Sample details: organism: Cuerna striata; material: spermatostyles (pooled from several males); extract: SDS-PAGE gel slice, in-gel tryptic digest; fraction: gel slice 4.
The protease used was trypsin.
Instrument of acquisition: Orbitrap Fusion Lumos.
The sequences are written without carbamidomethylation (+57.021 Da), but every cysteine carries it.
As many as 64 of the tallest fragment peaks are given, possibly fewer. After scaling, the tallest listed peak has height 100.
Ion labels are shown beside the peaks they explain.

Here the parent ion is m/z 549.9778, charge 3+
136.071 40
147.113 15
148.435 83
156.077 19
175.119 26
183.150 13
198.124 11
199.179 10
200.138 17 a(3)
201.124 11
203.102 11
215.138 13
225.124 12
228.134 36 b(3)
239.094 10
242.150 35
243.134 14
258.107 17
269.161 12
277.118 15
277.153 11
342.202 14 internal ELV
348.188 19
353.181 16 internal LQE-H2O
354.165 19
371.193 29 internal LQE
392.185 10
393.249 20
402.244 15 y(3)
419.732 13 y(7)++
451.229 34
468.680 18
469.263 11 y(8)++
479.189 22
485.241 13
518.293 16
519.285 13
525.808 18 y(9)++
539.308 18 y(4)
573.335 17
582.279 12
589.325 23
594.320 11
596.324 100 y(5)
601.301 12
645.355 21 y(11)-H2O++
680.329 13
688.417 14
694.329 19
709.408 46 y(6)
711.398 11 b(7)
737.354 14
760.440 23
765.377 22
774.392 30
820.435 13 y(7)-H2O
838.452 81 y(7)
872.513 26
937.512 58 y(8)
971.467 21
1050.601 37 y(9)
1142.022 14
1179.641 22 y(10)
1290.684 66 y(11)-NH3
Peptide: GGILQELVELGHNVR[Methyl]
ID confidence: 40%
Other possibilities: another sequence or form (60%)
Observed mass: 1646.912 Da